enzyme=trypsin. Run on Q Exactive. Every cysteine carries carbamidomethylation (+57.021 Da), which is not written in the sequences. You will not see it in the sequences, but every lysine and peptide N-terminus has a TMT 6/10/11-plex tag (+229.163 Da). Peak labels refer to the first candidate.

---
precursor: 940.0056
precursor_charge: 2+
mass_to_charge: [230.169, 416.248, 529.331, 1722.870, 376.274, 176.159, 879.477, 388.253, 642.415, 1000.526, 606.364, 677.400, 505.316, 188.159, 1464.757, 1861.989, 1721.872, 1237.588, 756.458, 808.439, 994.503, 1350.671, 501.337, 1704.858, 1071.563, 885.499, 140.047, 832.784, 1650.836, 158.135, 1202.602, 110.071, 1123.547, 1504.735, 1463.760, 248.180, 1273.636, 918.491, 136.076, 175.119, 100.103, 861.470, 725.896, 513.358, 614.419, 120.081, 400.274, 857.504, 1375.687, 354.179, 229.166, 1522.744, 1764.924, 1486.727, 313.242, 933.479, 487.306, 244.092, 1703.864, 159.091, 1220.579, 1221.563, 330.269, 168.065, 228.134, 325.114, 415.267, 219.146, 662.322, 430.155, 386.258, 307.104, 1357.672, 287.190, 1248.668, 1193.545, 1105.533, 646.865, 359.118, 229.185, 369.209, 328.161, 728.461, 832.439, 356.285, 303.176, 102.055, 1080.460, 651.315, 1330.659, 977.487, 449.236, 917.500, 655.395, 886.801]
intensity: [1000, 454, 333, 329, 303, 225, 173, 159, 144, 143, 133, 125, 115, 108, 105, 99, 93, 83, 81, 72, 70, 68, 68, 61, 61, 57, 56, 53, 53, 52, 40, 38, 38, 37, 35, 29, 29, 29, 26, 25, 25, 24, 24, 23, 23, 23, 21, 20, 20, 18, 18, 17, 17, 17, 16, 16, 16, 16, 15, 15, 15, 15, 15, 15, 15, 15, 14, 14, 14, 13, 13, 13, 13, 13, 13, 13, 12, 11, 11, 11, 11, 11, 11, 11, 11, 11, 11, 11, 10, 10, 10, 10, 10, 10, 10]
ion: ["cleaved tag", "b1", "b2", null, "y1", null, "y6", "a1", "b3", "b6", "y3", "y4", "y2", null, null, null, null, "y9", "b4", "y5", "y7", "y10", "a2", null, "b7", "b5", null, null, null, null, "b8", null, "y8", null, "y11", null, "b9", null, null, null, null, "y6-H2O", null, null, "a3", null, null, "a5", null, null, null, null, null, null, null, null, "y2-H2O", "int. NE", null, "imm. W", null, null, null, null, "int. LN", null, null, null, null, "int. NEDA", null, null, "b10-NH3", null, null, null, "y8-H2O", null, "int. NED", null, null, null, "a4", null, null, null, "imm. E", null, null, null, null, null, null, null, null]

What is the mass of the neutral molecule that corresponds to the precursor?
Multiplying (m/z − 1.00728) by 2 gives a neutral mass of 1877.997 Da.

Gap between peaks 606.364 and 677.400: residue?
Difference 71.036, in line with alanine (A) (residue mass 71.037).

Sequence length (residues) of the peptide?
Peptide length = 12 residues.

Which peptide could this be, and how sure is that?
WLLNEDAMATEK - 99%

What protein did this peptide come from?
Transaldolase (NEMVEDRAFT_v1g177058, A7RF51), residues 286 to 297.